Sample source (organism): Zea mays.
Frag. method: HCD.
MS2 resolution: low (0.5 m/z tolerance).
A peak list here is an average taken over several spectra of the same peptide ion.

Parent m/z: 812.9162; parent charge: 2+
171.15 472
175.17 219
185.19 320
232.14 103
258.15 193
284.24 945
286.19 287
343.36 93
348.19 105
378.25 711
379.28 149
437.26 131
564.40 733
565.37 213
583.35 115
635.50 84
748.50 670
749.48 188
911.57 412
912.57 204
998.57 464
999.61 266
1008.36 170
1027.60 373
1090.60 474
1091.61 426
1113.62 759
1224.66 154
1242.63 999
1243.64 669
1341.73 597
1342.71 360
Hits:
1) IGIVEDSYALSVAC[Carbamidomethyl]K (confident, 99%)
Modifications: carbamidomethylation on C14
Theoretical neutral mass: 1623.8178 Da
Backbone bonds with an ion: 9 of 14
Order taken from the database: I1-G2, A9-L10, S11-V12, A13-K15
Annotated peaks:
  378.25 y3
  564.40 y5
  748.50 y7
  911.57 y8
  998.57 y9
  1113.62 y10
  1242.63 y11
  1341.73 y12
  171.15 b2
  284.24 b3
  1224.66 y11-H2O
  379.28 y3 isotope
  565.37 y5 isotope
  749.48 y7 isotope
  912.57 y8 isotope
  999.61 y9 isotope
  1243.64 y11 isotope
  1342.71 y12 isotope